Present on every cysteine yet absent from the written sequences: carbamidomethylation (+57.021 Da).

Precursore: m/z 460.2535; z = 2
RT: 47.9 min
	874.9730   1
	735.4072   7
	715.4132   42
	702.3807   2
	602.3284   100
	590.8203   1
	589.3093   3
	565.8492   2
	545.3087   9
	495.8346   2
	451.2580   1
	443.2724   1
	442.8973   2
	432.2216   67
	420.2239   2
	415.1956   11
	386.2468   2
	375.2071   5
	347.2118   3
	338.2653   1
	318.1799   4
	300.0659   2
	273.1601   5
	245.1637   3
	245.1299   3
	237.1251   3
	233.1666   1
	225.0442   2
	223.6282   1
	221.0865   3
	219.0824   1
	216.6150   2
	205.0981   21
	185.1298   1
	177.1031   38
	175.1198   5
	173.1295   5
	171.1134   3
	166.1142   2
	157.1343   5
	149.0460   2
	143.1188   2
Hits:
  FGAVLDAAR - very likely
Modified residues: none | Elemental formula: C41H66N12O12 | Precursor mass error: +0.1 ppm | Backbone bonds with an ion: 4 of 8 | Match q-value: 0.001 | Species: Homo sapiens | Residues whose order the peaks leave open: F1-G2, A3-V4, D6-A8
Assignments: 432.2216 -> y4, 715.4132 -> y7, 177.1031 -> a2, 205.0981 -> b2, 415.1956 -> y4-NH3, 545.3087 -> y5, 375.2071 -> b4, 175.1198 -> y1, 273.1601 -> y5++, 171.1134 -> AV internal, 347.2118 -> a4, 216.6150 -> y4++, 143.1188 -> AV-CO internal

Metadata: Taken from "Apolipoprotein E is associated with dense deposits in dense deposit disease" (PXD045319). This sample is of Homo sapiens origin. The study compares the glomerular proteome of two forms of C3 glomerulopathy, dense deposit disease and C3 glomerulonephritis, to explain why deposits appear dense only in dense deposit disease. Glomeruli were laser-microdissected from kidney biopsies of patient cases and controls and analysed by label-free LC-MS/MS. Experimental condition: material: laser-microdissected glomeruli (FFPE kidney biopsy); clinical group: dense deposit disease. Protease: trypsin.